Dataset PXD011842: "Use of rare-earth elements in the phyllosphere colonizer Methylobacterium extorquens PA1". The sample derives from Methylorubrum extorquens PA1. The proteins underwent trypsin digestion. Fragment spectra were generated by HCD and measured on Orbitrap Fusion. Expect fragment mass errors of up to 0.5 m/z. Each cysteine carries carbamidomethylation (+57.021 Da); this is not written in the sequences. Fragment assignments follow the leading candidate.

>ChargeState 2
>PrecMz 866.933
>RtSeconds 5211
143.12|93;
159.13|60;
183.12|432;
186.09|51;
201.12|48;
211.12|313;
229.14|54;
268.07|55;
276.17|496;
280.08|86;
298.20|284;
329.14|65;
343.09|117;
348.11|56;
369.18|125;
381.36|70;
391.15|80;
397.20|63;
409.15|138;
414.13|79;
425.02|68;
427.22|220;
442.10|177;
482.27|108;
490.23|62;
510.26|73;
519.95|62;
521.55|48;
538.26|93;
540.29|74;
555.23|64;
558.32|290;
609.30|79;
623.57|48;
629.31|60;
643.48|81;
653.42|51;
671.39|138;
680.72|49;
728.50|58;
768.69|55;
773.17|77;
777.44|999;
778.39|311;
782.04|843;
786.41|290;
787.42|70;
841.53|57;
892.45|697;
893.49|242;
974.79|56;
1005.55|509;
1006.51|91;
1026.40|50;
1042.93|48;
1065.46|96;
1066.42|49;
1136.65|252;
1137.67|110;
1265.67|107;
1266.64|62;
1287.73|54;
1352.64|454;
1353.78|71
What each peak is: 276.17: y2, 391.15: y3, 538.26: y4, 609.30: y5, 777.44: y7, 892.45: y8, 1005.55: y9, 1136.65: y10, 1265.67: y11, 1352.64: y12, 782.04: y14++, 268.07: b3, 381.36: b4, 728.50: b7, 841.53: b8, 143.12: a2, 778.39: y7 iso1, 893.49: y8 iso1, 1006.51: y9 iso1, 1137.67: y10 iso1, 1266.64: y11 iso1, 1353.78: y12 iso1
Leading candidate: AVPLSEMIDPAAFDTR - 99%
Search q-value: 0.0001 | Source protein: Ubiquinol-cytochrome c reductase iron-sulfur subunit (petA, A0A1S1PAB1) | Location: 87-102 | Precursor neutral mass: 1731.851 Da | Stretches of unproven order: A1-V2, P10-A11, T15-R16